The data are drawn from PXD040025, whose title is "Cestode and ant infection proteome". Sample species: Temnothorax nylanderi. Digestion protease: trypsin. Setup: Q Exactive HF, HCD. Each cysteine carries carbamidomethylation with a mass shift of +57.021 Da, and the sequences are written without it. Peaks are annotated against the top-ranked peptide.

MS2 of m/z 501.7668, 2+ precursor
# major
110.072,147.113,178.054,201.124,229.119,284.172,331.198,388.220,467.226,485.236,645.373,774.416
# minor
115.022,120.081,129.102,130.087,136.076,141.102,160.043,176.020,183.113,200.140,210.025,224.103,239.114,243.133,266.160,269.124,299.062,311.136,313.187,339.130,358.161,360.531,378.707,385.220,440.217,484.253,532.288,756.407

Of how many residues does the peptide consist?
Peptide length = 8 residues.

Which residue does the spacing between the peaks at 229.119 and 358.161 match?
The gap equals 129.042 and corresponds to glutamate (E), which has a residue mass of 129.043.

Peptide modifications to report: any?
No, there is none to report.

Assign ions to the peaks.
147.11 -> y1 +K; 284.17 -> y2 +H; 385.22 -> y3 +T; 532.29 -> y4 +F; 645.37 -> y5 +L; 774.42 -> y6 +E; 229.12 -> b2 +DI; 358.16 -> b3 +E; 129.10 -> y1-H2O; 130.09 -> y1-NH3; 266.16 -> y2-H2O; 756.41 -> y6-H2O; 378.71 -> y6-H2O²⁺; 201.12 -> a2; 239.11 -> TH internal; 243.13 -> IE internal; 110.07 -> imm. H; 120.08 -> imm. F

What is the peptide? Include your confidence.
DIELFTHK (99%)

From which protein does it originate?
Glycogen debranching enzyme (LOC112459369, A0A6J1QAB0, Temnothorax curvispinosus), residues 243 to 250; the same sequence is also encoded elsewhere (other genes: 1).

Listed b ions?
b2 and b3.